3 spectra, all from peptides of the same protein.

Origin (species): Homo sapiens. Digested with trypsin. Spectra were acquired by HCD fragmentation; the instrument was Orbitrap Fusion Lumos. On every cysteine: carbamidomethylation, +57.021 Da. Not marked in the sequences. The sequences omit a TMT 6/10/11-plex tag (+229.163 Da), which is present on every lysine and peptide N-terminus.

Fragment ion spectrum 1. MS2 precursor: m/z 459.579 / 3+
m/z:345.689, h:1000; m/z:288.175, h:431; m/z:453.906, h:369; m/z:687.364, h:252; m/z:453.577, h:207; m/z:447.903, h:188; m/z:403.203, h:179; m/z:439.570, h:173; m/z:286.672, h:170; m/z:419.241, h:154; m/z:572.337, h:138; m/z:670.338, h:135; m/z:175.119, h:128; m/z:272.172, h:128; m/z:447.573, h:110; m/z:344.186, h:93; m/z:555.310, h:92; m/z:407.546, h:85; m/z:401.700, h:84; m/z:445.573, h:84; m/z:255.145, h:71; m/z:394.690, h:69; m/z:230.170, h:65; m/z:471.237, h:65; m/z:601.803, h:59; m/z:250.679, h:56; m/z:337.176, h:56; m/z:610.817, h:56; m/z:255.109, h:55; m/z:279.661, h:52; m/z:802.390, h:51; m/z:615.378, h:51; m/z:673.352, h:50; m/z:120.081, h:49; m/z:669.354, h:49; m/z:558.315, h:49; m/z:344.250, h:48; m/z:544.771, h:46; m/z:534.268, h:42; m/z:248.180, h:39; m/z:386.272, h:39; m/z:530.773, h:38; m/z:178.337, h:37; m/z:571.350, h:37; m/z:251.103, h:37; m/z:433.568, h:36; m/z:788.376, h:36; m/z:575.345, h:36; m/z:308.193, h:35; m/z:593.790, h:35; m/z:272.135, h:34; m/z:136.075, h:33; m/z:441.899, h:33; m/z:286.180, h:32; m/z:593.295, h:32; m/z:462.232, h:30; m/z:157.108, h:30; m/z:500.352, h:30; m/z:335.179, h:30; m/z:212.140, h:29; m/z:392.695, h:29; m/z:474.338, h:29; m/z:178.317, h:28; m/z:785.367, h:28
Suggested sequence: RADDDRFPR (confidence 0.99)
Marked peaks: Imm-F 120.081; y1-H2O 157.108; y1 175.119; intact tag 230.170; y2-NH3 255.145; internal-DR 272.135; y2 272.172; y4-NH3++ 279.661; b3++ 286.672; y4++ 288.175; b4-H2O++ 335.179; y5-NH3++ 337.176; b4++ 344.186; y5++ 345.689; b1 386.272; b5-H2O++ 392.695; y6-NH3++ 394.690; b5++ 401.700; y6++ 403.203; y3 419.241; parent-H2O+++ 453.577; parent-NH3+++ 453.906; b6-NH3++ 471.237; b7-NH3++ 544.771; b3-NH3 555.310; y4-NH3 558.315; b3 572.337; y4 575.345; b8-NH3++ 593.295; b4-H2O 669.354; b4-NH3 670.338; b4 687.364; b5-NH3 785.367; y6-NH3 788.376; b5 802.390

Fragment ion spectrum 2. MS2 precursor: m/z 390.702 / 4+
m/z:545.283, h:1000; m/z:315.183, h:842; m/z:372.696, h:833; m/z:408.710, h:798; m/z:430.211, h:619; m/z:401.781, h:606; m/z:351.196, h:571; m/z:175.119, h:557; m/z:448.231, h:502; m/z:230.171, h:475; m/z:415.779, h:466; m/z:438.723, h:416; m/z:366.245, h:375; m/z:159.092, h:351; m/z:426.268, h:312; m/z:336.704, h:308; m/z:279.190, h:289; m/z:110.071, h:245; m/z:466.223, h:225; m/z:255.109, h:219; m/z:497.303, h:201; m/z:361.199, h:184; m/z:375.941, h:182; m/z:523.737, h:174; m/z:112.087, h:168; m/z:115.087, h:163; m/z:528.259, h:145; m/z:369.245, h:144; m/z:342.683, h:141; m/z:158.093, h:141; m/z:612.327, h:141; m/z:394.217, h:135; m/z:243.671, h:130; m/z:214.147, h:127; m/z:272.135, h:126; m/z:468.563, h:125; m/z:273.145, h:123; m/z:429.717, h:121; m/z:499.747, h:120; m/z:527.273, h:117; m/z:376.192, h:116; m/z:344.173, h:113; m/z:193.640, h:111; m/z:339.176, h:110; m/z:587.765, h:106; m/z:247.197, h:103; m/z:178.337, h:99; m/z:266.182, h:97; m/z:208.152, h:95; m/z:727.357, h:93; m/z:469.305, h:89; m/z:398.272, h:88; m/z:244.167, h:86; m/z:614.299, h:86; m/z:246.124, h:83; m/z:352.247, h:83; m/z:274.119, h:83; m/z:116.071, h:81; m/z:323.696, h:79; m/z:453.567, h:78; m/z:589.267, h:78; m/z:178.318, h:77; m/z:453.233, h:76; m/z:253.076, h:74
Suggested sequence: RGADDDRPSWR (confidence 0.99)
Marked peaks: Imm-R-NH3 112.087; y1-NH3 158.093; Imm-W 159.092; y1 175.119; b1++ 193.640; intact tag 230.171; internal-SW-CO 246.124; internal-DR 272.135; y4++ 273.145; internal-SW 274.119; b4++ 315.183; b7+++ 339.176; y5-NH3++ 342.683; y2-NH3 344.173; y5++ 351.196; y2 361.199; b5++ 372.696; y6++ 408.710; b2-NH3 426.268; b6++ 430.211; y3 448.231; y7++ 466.223; b3-NH3 497.303; b7-NH3++ 499.747; y8++ 523.737; y4-H2O 527.273; y4-NH3 528.259; y4 545.283; y10++ 587.765; b4-NH3 612.327; b5-NH3 727.357

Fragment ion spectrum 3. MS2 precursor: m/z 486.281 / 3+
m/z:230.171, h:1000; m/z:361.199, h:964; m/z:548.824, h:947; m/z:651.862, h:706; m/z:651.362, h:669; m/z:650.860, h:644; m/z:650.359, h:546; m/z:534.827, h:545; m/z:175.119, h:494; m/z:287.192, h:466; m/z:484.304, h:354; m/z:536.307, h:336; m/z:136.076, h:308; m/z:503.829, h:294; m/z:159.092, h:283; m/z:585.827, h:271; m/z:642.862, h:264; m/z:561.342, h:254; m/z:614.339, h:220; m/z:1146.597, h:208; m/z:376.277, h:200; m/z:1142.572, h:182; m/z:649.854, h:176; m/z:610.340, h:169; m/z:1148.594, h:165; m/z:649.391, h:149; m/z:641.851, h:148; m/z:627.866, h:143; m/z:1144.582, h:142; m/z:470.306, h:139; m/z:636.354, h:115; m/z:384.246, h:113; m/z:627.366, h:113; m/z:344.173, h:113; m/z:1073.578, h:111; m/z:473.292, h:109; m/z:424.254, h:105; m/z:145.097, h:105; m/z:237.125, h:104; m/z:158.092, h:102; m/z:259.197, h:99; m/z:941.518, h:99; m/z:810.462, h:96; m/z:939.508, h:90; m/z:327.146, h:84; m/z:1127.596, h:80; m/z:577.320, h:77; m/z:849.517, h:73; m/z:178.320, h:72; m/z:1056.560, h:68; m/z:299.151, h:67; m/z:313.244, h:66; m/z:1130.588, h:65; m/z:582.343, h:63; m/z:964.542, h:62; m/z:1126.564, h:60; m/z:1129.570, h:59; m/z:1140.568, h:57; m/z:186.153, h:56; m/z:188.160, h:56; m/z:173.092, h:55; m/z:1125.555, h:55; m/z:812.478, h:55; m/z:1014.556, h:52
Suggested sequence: GPPEKEWR (confidence 0.99)
Marked peaks: y1-NH3 158.092; Imm-W 159.092; y1 175.119; intact tag 230.171; a1 259.197; b1 287.192; y2-NH3 344.173; y2 361.199; b2 384.246; y4++ 424.254; b5++ 484.304; b6++ 548.824; y7-NH3++ 577.320; a4 582.343; y7++ 585.827; b4 610.340; internal-PPEKE 810.462; y6-NH3 1056.560

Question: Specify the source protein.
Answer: Eukaryotic translation initiation factor 3 subunit A (EIF3A, Q14152).

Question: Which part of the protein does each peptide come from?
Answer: GPPEKEWR (912-919), RGADDDRPSWR (980-990), RADDDRFPR (1151-1159).

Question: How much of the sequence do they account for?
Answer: Residue count: 28 covered of 1382 total (2%).